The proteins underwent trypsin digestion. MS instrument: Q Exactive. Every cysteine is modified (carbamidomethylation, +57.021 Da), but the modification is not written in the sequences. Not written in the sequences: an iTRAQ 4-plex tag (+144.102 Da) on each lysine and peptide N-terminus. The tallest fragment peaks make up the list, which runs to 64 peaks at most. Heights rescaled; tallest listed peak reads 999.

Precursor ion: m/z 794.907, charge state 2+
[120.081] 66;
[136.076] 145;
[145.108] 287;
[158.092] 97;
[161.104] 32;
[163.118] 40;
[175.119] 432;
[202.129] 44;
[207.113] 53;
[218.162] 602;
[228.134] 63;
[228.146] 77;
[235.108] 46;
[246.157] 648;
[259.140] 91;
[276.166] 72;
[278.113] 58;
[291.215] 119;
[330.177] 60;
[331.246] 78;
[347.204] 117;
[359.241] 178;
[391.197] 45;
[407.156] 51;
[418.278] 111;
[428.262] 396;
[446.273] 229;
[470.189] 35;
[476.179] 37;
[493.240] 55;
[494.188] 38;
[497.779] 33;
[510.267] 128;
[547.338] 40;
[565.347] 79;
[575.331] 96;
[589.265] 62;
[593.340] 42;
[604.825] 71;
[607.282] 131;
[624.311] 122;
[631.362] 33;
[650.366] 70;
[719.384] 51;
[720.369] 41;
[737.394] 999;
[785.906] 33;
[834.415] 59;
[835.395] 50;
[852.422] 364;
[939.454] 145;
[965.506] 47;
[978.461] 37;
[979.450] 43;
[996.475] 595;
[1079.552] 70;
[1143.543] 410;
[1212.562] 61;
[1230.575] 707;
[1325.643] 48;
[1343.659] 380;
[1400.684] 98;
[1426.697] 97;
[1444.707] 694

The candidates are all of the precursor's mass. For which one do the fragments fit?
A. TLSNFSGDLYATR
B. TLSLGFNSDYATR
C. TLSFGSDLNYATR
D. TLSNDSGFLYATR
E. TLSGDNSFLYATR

TLSFGSDLNYATR, listed as C. Match counts for b and y ions: 11 for A, 11 for B, 19 for C, 11 for D and 11 for E.

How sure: 99%
Annotation:
175.119 → y1
276.166 → y2
347.204 → y3
510.267 → y4
624.311 → y5
939.454 → y8
996.475 → y9
1143.543 → y10
1230.575 → y11
1343.659 → y12
246.157 → b1
359.241 → b2
446.273 → b3
593.340 → b4
650.366 → b5
737.394 → b6
852.422 → b7
965.506 → b8
1079.552 → b9
158.092 → y1-NH3
259.140 → y2-NH3
330.177 → y3-NH3
493.240 → y4-NH3
607.282 → y5-NH3
720.369 → y6-NH3
835.395 → y7-NH3
978.461 → y9-H2O
979.450 → y9-NH3
1212.562 → y11-H2O
1325.643 → y12-H2O
428.262 → b3-H2O
575.331 → b4-H2O
719.384 → b6-H2O
834.415 → b7-H2O
218.162 → a1
331.246 → a2
418.278 → a3
565.347 → a4
785.906 → prec-H2O²⁺
207.113 → int. SF-CO
228.134 → int. LN
235.108 → int. SF
278.113 → int. NY
391.197 → int. LNY
407.156 → int. FGSD
120.081 → immonium F
136.076 → immonium Y
145.108 → tag ion